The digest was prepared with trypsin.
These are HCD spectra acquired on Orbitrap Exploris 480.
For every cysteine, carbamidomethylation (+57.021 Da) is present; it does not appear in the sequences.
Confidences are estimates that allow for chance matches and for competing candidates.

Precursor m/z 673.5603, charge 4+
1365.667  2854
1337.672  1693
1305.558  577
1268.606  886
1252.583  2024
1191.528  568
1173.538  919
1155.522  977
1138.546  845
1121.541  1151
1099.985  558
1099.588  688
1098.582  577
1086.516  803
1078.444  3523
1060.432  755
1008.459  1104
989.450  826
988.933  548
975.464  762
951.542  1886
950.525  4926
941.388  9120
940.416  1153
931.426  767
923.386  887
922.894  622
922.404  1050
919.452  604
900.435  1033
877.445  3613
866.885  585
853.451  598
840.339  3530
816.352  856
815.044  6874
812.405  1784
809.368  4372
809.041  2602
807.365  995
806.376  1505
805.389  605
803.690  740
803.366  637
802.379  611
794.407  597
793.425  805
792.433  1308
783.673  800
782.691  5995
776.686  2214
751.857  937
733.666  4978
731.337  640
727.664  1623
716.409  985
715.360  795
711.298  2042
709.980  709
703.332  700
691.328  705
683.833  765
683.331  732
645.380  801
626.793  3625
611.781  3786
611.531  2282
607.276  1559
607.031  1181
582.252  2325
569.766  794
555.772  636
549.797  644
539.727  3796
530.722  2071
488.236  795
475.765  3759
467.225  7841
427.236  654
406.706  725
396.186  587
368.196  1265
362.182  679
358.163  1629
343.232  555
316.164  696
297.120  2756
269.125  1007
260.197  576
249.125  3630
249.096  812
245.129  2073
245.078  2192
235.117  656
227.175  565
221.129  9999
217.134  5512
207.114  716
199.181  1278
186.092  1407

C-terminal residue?
R, arginine.

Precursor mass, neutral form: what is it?
In daltons, 2690.212, from (m/z − 1.00728) × 4.

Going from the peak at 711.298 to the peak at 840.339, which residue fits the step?
Spacing 129.041 -> glutamate (E), residue mass 129.043.

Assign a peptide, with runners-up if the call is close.
FTPFAQRPDYYNLHTEEN[Deamidated]YER (very strong, 99%)

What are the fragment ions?
m/z 217.134: internal PF-28
m/z 221.129: a2
m/z 245.078: internal EN[Deamidated]
m/z 245.129: internal PF
m/z 249.125: b2
m/z 316.164: internal PFA
m/z 467.225: y3
m/z 530.722: y8-18^2+
m/z 539.727: y8^2+
m/z 582.252: y4
m/z 611.531: y19^4+
m/z 611.781: y19^4+ isotope
m/z 709.980: y16^3+
m/z 711.298: y5
m/z 733.666: y17^3+
m/z 782.691: y18^3+
m/z 815.044: y19^3+
m/z 816.352: y12^2+
m/z 840.339: y6
m/z 922.404: y14^2+
m/z 923.386: y7-18
m/z 941.388: y7
m/z 1060.432: y8-18
m/z 1078.444: y8
m/z 1099.985: y17^2+
m/z 1173.538: y18^2+
m/z 1191.528: y9
m/z 1305.558: y10